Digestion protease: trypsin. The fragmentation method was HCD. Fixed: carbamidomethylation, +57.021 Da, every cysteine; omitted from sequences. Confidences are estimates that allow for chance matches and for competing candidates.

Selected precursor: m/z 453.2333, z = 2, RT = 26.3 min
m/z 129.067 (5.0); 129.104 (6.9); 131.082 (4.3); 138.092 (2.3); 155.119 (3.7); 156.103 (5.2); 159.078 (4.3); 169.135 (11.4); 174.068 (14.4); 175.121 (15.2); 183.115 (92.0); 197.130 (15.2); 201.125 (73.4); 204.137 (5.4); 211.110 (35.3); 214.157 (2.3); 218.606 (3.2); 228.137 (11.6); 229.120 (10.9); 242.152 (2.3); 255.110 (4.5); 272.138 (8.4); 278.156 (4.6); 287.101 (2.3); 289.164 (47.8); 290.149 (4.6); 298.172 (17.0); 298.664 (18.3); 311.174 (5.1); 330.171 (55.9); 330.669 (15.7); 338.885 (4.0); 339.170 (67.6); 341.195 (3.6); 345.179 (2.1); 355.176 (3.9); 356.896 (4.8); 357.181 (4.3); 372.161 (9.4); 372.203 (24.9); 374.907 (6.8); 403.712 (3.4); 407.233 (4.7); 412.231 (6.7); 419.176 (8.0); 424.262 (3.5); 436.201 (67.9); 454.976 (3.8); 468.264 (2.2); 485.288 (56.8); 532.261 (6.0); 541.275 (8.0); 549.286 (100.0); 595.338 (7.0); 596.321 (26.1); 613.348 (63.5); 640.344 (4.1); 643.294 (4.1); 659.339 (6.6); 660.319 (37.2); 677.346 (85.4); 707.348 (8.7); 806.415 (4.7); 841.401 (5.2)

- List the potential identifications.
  {"EVQLM(ox)NR": 0.99}

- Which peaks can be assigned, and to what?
  m/z 175.121: y1
m/z 289.164: y2
m/z 436.201: y3
m/z 549.286: y4
m/z 677.346: y5
m/z 229.120: b2
m/z 357.181: b3
m/z 272.138: y2-NH3
m/z 372.203: y3-CH4SO
m/z 419.176: y3-NH3
m/z 485.288: y4-CH4SO
m/z 532.261: y4-NH3
m/z 613.348: y5-CH4SO
m/z 660.319: y5-NH3
m/z 211.110: b2-H2O
m/z 339.170: b3-H2O
m/z 201.125: a2
m/z 214.157: internal QL-CO
m/z 228.137: internal VQ
m/z 242.152: internal QL

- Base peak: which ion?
  The annotation at m/z 549.286 is y4, which stands for the last 4 residues (LMNR), charge 1+.

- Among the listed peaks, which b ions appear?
  b2 and b3.

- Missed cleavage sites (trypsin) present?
  Zero missed sites.